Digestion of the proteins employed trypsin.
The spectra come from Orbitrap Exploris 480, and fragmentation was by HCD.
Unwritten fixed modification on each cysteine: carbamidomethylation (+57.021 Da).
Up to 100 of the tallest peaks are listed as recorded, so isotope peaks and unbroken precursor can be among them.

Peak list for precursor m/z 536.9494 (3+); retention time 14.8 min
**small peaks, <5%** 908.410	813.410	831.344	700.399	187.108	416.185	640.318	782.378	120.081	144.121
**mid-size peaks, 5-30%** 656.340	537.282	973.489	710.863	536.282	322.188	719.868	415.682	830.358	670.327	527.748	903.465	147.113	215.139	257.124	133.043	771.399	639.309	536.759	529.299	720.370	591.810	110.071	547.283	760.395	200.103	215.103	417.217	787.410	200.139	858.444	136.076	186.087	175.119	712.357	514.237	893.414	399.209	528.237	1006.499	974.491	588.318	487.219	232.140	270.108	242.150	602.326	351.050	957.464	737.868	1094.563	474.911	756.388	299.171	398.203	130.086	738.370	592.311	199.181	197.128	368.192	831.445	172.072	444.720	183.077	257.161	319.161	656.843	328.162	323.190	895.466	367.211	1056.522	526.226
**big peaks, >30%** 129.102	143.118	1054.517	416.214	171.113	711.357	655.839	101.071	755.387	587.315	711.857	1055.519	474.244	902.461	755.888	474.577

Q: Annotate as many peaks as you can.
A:
147.113 → y1 +K
319.161 → y3 +GD
416.214 → y4 +P
529.299 → y5 +L
771.399 → y8 +GGQ
957.464 → y10 +GE
1054.517 → y11 +P
591.810 → y12++ +K
655.839 → y14++ +GA
719.868 → y15++ +Q
755.387 → y16++ +A
171.113 → b2 +VA
299.171 → b3 +Q
895.466 → b10
129.102 → y1-H2O
130.086 → y1-NH3
398.203 → y4-H2O
710.863 → y15-H2O++
711.357 → y15-NH3++
143.118 → a2
186.087 → internal QG
200.103 → internal AQ
200.139 → internal AK
242.150 → internal QL
257.124 → internal AQG
257.161 → internal GAK
270.108 → internal PGD
328.162 → internal AQGA
526.226 → internal PGEGGQ
101.071 → immonium Q
144.121 → a2 M+1
417.217 → y4 M+1
592.311 → y12++ M+1
656.340 → y14++ M+1
656.843 → y14++ M+2
711.857 → y15-NH3++ M+1
712.357 → y15-NH3++ M+2
720.370 → y15++ M+1
755.888 → y16++ M+1
756.388 → y16++ M+2
1055.519 → y11 M+1
1056.522 → y11 M+2

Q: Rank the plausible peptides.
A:
1) VAQGAKPGEGGQLPGDK 0.99

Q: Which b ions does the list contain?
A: b2, b3 and b10.

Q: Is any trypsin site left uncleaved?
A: There are none.

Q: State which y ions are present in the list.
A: y1, y3, y4, y5, y8, y10, y11, y12, y14, y15 and y16.